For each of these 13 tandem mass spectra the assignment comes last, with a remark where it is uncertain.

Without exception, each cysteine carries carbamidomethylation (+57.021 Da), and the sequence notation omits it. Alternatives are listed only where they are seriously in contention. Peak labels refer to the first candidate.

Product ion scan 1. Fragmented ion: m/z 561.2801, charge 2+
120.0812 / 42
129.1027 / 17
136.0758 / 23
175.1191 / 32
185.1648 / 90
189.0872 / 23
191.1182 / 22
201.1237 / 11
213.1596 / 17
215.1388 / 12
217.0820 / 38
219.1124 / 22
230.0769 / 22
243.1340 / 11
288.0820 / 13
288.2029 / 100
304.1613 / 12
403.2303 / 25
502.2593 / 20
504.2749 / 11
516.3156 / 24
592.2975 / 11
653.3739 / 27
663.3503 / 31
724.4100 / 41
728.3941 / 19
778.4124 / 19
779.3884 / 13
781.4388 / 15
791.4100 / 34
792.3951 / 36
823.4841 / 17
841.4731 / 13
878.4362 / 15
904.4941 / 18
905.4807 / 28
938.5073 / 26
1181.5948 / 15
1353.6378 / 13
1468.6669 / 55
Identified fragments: [(175.1191, "y(1)"), (189.0872, "a(2)"), (217.0820, "b(2)"), (304.1613, "y(2)"), (403.2303, "y(3)"), (516.3156, "y(4)"), (663.3503, "y(5)"), (728.3941, "y(6)-CH4SO"), (792.3951, "y(6)"), (841.4731, "y(7)-CH4SO"), (905.4807, "y(7)")]
Best candidate: SELEM[+15.9949]LVER - high
Error: +2.0 ppm
Explained intensity: 27%
Protein match: 26S proteasome regulatory subunit RPN1 (SMACR_04798, A0A8S9A7L0)
Location: 57-65
Species: Sordaria macrospora

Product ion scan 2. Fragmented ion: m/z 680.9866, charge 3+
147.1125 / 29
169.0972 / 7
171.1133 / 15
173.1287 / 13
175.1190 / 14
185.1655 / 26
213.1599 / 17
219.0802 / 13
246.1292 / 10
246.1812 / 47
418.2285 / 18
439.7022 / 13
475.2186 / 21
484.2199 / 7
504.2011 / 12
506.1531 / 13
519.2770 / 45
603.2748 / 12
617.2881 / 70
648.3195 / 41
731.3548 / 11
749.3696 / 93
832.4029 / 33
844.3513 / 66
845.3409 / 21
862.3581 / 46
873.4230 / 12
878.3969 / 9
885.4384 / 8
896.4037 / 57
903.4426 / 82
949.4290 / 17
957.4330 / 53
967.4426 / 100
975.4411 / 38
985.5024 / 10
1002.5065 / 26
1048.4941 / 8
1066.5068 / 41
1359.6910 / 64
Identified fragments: [(147.1125, "y(1)"), (171.1133, "int VA"), (185.1655, "a(2)"), (213.1599, "b(2)"), (219.0802, "int AM[+15.9949]"), (246.1812, "y(2)"), (418.2285, "y(4)"), (439.7022, "y(8)-H2O++"), (475.2186, "b(4)"), (484.2199, "y(9)++"), (506.1531, "int DM[+15.9949]QD"), (519.2770, "y(5)"), (603.2748, "b(5)"), (648.3195, "y(6)"), (731.3548, "y(7)-H2O"), (749.3696, "y(7)"), (832.4029, "y(8)-CH4SO"), (844.3513, "b(8)-H2O"), (845.3409, "b(8)-NH3"), (862.3581, "b(8)"), (878.3969, "y(8)-H2O"), (896.4037, "y(8)"), (903.4426, "y(9)-CH4SO"), (949.4290, "y(9)-H2O"), (957.4330, "b(9)-H2O"), (967.4426, "y(9)"), (975.4411, "b(9)"), (1002.5065, "y(10)-CH4SO"), (1048.4941, "y(10)-H2O"), (1066.5068, "y(10)")]
Best candidate: VLDM[+15.9949]QDGSIVAM[+15.9949]TETGDVK - high
Error: -0.6 ppm
Explained intensity: 82%
Protein match: Translation elongation factor IF5A C-terminal domain-containing protein (SMACR_01601, A0A8S8ZZ67)
Location: 108-126
Species: Sordaria macrospora

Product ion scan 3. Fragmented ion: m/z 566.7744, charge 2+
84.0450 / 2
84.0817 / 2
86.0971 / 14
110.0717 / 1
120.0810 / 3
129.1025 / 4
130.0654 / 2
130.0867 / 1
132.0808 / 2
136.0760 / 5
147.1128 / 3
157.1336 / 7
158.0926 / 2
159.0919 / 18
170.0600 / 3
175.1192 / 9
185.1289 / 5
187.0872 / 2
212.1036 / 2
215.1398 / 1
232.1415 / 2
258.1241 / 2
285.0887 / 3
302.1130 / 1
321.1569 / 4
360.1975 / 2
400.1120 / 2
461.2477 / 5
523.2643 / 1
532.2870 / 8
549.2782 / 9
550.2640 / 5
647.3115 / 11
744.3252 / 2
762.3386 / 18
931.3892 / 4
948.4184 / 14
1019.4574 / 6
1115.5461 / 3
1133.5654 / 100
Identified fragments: [(84.0450, "Q-NH3 immonium"), (86.0971, "L/I immonium"), (157.1336, "a(2)"), (158.0926, "y(1)-NH3"), (159.0919, "W immonium"), (175.1192, "y(1)"), (185.1289, "b(2)"), (232.1415, "y(2)"), (258.1241, "int AW"), (302.1130, "int WD"), (360.1975, "y(3)"), (461.2477, "y(4)"), (532.2870, "y(5)"), (647.3115, "y(6)"), (744.3252, "y(7)-H2O"), (762.3386, "y(7)"), (931.3892, "y(8)-NH3"), (948.4184, "y(8)"), (1019.4574, "y(9)")]
Best candidate: LAWDDATQGR - high
Error: +3.0 ppm
Explained intensity: 46%
Protein match: Cytochrome P450 (SMACR_07502, A0A8S8ZDS4)
Location: 195-204
Species: Sordaria macrospora

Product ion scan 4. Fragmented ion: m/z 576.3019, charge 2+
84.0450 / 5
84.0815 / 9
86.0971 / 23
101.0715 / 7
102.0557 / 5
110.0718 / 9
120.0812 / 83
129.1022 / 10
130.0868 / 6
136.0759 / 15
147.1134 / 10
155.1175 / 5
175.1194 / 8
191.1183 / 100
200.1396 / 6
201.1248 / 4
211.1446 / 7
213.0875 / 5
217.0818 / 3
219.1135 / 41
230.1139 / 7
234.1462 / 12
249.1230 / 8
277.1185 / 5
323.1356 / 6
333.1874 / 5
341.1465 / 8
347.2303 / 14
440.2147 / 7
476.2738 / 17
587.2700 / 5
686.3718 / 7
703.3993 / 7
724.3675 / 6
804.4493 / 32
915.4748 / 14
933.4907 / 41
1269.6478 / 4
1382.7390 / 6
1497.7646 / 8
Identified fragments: [(84.0450, "E-H2O immonium"), (84.0815, "K-NH3 immonium"), (86.0971, "L/I immonium"), (101.0715, "Q immonium"), (102.0557, "E immonium"), (120.0812, "F immonium"), (129.1022, "y(1)-H2O"), (130.0868, "y(1)-NH3"), (147.1134, "y(1)"), (191.1183, "a(2)"), (201.1248, "int LS"), (219.1135, "b(2)"), (230.1139, "int TQ"), (234.1462, "y(2)"), (249.1230, "int FE-CO"), (277.1185, "int FE"), (347.2303, "y(3)"), (476.2738, "y(4)"), (686.3718, "y(6)-NH3"), (703.3993, "y(6)"), (804.4493, "y(7)"), (915.4748, "y(8)-H2O"), (933.4907, "y(8)")]
Best candidate: AFETQVELSK - high
Error: +1.9 ppm
Explained intensity: 80%
Protein match: Isoleucine--tRNA ligase, cytoplasmic (SMACR_07812, A0A8S8ZH26)
Location: 21-30
Species: Sordaria macrospora

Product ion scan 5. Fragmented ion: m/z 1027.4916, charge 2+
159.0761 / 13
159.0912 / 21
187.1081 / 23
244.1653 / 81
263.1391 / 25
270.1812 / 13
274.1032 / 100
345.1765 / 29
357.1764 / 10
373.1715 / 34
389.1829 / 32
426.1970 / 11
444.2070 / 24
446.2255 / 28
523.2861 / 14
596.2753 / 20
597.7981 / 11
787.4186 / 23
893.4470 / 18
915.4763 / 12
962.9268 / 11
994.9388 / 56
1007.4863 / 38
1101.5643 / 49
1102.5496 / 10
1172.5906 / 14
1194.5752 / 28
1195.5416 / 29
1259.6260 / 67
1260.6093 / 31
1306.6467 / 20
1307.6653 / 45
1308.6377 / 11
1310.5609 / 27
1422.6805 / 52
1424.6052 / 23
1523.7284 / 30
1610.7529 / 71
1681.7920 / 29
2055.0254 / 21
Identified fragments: [(159.0761, "b(2)"), (159.0912, "W immonium"), (244.1653, "y(2)"), (274.1032, "b(3)"), (345.1765, "a(4)"), (357.1764, "int QDL"), (373.1715, "b(4)"), (426.1970, "b(5)-H2O"), (444.2070, "b(5)"), (446.2255, "y(4)"), (787.4186, "y(7)"), (915.4763, "y(8)"), (1101.5643, "y(9)"), (1172.5906, "y(10)"), (1259.6260, "y(11)"), (1422.6805, "y(12)"), (1523.7284, "y(13)"), (1610.7529, "y(14)"), (1681.7920, "y(15)")]
Best candidate: SADVASTYSAWQDLISDPK - high
Error: +2.3 ppm
Explained intensity: 58%
Protein match: FAD-binding PCMH-type domain-containing protein (SMACR_08015, A0A8S8ZRF8)
Location: 171-189
Species: Sordaria macrospora

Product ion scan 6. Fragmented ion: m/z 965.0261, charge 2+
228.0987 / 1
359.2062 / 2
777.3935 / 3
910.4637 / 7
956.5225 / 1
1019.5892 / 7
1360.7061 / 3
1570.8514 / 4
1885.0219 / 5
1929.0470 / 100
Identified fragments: [(359.2062, "b(3)"), (910.4637, "b(8)"), (956.5225, "precursor-NH3++"), (1019.5892, "y(9)"), (1360.7061, "y(12)"), (1570.8514, "y(14)"), (1929.0470, "precursor")]
Best candidate: TTRPLPEDAPLYTSIVR - low

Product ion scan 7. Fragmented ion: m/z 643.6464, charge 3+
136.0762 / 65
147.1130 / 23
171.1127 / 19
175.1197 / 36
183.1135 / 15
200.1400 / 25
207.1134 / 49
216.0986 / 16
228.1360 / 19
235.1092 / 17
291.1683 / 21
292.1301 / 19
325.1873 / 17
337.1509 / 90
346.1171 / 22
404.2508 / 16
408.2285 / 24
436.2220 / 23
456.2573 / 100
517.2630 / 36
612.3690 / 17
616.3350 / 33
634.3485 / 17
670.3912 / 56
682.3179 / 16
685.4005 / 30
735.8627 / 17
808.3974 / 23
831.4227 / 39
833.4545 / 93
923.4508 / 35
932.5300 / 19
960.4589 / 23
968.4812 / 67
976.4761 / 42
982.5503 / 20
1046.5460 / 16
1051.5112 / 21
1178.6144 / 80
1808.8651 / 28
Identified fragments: [(147.1130, "y(1)"), (216.0986, "b(2)"), (808.3974, "y(7)"), (976.4761, "y(9)")]
Best candidate: SQPTTPVQNPAEQAEGFK - low

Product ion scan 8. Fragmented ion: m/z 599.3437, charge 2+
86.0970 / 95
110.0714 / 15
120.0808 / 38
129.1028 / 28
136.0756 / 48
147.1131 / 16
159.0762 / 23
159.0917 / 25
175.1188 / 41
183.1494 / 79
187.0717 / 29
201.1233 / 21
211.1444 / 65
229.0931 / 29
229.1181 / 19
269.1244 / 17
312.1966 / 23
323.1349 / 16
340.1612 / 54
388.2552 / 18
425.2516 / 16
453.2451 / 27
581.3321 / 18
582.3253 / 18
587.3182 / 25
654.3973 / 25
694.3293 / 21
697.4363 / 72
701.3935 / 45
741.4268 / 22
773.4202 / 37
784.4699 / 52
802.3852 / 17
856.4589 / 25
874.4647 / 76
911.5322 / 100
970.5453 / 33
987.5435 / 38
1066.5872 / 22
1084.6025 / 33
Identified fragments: [(86.0970, "L/I immonium"), (175.1188, "y(1)"), (183.1494, "a(2)"), (211.1444, "b(2)"), (587.3182, "y(5)"), (773.4202, "y(7)"), (856.4589, "y(8)-H2O"), (874.4647, "y(8)"), (987.5435, "y(9)"), (1066.5872, "y(10)-H2O"), (1084.6025, "y(10)")]
Best candidate: IPLTSVSPIDR - high
Error: -3.0 ppm
Explained intensity: 38%
Protein match: Uncharacterized protein (SMACR_05439, A0A8S8ZNP9)
Location: 252-262
Species: Sordaria macrospora

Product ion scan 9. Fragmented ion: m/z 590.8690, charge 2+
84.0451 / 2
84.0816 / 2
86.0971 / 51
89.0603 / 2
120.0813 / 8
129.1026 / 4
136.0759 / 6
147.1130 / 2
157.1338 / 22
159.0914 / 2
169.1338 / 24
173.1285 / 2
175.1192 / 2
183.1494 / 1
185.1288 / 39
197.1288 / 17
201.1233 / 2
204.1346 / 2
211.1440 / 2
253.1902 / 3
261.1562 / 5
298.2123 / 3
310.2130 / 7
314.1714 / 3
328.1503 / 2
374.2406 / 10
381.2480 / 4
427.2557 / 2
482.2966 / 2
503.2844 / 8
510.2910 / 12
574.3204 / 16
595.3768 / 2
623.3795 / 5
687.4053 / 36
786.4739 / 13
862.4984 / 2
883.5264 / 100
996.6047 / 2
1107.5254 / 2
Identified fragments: [(84.0451, "E-H2O immonium"), (84.0816, "K-NH3 immonium"), (86.0971, "L/I immonium"), (129.1026, "y(1)-H2O"), (147.1130, "y(1)"), (157.1338, "a(2)"), (169.1338, "int PV-CO"), (183.1494, "int IP-CO"), (185.1288, "b(2)"), (197.1288, "int PV"), (204.1346, "y(2)"), (211.1440, "int IP"), (261.1562, "y(3)"), (298.2123, "b(3)"), (310.2130, "int IPV"), (314.1714, "int LAE"), (374.2406, "y(4)"), (381.2480, "int PVLA"), (427.2557, "int LAEL"), (503.2844, "y(5)"), (510.2910, "int PVLAE"), (574.3204, "y(6)"), (623.3795, "int PVLAEL"), (687.4053, "y(7)"), (786.4739, "y(8)"), (883.5264, "y(9)"), (996.6047, "y(10)")]
Best candidate: ALIPVLAELGGK - high
Error: +0.6 ppm
Explained intensity: 92%
Protein match: aldehyde dehydrogenase (NAD(+)) (SMACR_05211, A0A8S8ZTR1)
Location: 311-322
Species: Sordaria macrospora

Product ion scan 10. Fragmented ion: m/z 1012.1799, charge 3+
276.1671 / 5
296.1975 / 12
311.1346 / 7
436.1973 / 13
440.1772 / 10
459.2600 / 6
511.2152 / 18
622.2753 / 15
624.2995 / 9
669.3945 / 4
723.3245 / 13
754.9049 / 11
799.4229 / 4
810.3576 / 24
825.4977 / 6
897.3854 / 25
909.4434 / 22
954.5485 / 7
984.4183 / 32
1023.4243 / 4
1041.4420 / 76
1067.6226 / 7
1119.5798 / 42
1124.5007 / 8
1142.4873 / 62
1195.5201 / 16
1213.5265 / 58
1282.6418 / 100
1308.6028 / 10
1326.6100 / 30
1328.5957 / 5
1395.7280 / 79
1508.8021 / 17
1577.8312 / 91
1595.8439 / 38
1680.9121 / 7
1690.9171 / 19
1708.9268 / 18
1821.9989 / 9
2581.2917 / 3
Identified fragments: [(276.1671, "y(2)"), (311.1346, "b(3)"), (436.1973, "y(3)"), (440.1772, "b(4)"), (511.2152, "b(5)"), (622.2753, "y(4)"), (624.2995, "b(6)"), (723.3245, "y(5)"), (754.9049, "b(13)++"), (810.3576, "y(6)"), (897.3854, "y(7)"), (909.4434, "b(8)"), (984.4183, "y(8)"), (1023.4243, "y(9)-H2O"), (1041.4420, "y(9)"), (1119.5798, "b(10)"), (1142.4873, "y(10)"), (1195.5201, "y(11)-H2O"), (1213.5265, "y(11)"), (1282.6418, "b(11)"), (1308.6028, "y(12)-H2O"), (1326.6100, "y(12)"), (1395.7280, "b(12)"), (1508.8021, "b(13)"), (1577.8312, "b(14)-H2O"), (1595.8439, "b(14)"), (1690.9171, "b(15)-H2O"), (1708.9268, "b(15)"), (1821.9989, "b(16)")]
Best candidate: [-17.0265]-QAQEALERPIYLLSILATGSSSTWCTR - high
Error: -1.7 ppm
Explained intensity: 93%
Protein match: Uncharacterized protein (SMACR_06085, A0A8S8ZPP3)
Location: 251-277
Species: Sordaria macrospora

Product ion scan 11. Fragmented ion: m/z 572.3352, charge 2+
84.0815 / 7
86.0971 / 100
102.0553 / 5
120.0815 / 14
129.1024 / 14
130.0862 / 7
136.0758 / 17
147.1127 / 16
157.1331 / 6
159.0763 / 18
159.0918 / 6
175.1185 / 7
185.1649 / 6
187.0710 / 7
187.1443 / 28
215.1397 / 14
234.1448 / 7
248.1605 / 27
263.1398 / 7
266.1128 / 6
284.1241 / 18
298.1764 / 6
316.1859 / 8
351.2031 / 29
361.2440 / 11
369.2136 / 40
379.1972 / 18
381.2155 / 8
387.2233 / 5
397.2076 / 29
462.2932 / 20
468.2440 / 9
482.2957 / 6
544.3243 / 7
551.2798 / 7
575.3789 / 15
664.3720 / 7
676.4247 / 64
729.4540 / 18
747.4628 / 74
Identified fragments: [(84.0815, "K-NH3 immonium"), (86.0971, "L/I immonium"), (129.1024, "y(1)-H2O"), (130.0862, "y(1)-NH3"), (147.1127, "y(1)"), (187.1443, "int TL-CO"), (215.1397, "int TL"), (248.1605, "y(2)"), (266.1128, "b(3)-H2O"), (284.1241, "b(3)"), (298.1764, "int TLT-H2O"), (316.1859, "int TLT"), (361.2440, "y(3)"), (369.2136, "a(4)"), (379.1972, "b(4)-H2O"), (387.2233, "int TLAT"), (397.2076, "b(4)"), (462.2932, "y(4)"), (468.2440, "b(5)"), (551.2798, "b(6)-H2O"), (575.3789, "y(5)"), (664.3720, "b(7)-H2O"), (676.4247, "y(6)"), (729.4540, "y(7)-H2O"), (747.4628, "y(7)")]
Best candidate: [-17.0265]-QATLATLTITK - high
Error: +1.0 ppm
Explained intensity: 79%
Protein match: N-acetyltransferase domain-containing protein (SMACR_01258, A0A8S8ZUM6)
Location: 401-411
Species: Sordaria macrospora

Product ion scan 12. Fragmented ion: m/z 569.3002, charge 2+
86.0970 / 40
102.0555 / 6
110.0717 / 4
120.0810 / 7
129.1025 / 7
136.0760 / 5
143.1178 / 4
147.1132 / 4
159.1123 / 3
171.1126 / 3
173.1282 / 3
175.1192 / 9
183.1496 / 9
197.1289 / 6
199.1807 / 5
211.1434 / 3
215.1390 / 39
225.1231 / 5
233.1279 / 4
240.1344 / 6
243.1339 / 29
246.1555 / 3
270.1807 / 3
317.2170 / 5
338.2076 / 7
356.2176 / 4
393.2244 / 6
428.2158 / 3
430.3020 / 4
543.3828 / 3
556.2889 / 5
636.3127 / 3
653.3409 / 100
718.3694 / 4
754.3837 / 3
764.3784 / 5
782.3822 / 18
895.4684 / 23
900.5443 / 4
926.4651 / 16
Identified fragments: [(86.0970, "L/I immonium"), (102.0555, "a(1)"), (120.0810, "F immonium"), (136.0760, "Y immonium"), (175.1192, "y(1)"), (215.1390, "a(2)"), (225.1231, "b(2)-H2O"), (243.1339, "b(2)"), (246.1555, "y(2)"), (338.2076, "b(3)-H2O"), (356.2176, "b(3)"), (393.2244, "y(3)"), (556.2889, "y(4)"), (636.3127, "y(5)-NH3"), (653.3409, "y(5)"), (764.3784, "y(6)-H2O"), (782.3822, "y(6)"), (895.4684, "y(7)")]
Best candidate: ELLEPYFAR - high
Error: -0.7 ppm
Explained intensity: 75%
Protein match: Transmembrane protein UsgS (SMACR_03523, A0A8S9A2Y1)
Location: 269-277
Species: Sordaria macrospora

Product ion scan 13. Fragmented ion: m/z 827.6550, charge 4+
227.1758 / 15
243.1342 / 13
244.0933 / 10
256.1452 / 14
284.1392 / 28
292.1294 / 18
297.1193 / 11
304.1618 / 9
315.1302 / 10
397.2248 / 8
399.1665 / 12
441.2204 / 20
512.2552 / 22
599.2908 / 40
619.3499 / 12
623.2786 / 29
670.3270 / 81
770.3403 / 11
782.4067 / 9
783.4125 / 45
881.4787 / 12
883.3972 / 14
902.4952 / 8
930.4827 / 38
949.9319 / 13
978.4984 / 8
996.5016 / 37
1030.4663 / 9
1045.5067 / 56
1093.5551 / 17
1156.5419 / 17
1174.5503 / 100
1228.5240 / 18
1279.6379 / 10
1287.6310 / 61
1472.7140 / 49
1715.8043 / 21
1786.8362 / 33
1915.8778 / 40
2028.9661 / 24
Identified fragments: [(227.1758, "b(2)"), (243.1342, "int LE"), (244.0933, "int NE"), (256.1452, "int PW-CO"), (284.1392, "int PW"), (292.1294, "int YQ"), (297.1193, "int EAN-H2O"), (304.1618, "y(2)"), (315.1302, "int EAN"), (397.2248, "int PWL"), (399.1665, "int DPW"), (441.2204, "y(3)"), (512.2552, "y(4)"), (599.2908, "y(5)"), (619.3499, "b(5)"), (670.3270, "y(6)"), (782.4067, "b(6)"), (783.4125, "y(7)"), (881.4787, "b(7)"), (930.4827, "y(8)"), (949.9319, "y(17)-NH3++"), (978.4984, "b(8)-H2O"), (996.5016, "b(8)"), (1045.5067, "y(9)"), (1093.5551, "b(9)"), (1156.5419, "y(20)++"), (1174.5503, "y(10)"), (1279.6379, "b(10)"), (1287.6310, "y(11)"), (1472.7140, "y(13)"), (1715.8043, "y(15)"), (1786.8362, "y(16)"), (1915.8778, "y(17)"), (2028.9661, "y(18)")]
Best candidate: IIYQTYVDPWLEANEGQIEDFIASAHER - high
Error: +2.3 ppm
Explained intensity: 91%
Protein match: Protein YOP1 (SMACR_00728, A0A8S9A0F6)
Location: 85-112
Species: Sordaria macrospora

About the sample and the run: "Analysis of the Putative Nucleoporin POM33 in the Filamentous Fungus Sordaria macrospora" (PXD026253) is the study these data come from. Sample from Sordaria macrospora. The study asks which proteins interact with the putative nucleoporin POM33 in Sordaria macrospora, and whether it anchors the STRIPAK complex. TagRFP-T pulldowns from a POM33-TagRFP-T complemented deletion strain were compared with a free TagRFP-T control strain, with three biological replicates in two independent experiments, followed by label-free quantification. Protease: trypsin. The instrument in this experiment was Q Exactive HF. These are deconvoluted peaks, so an ion of higher charge, the precursor included, can appear at its 1+ m/z.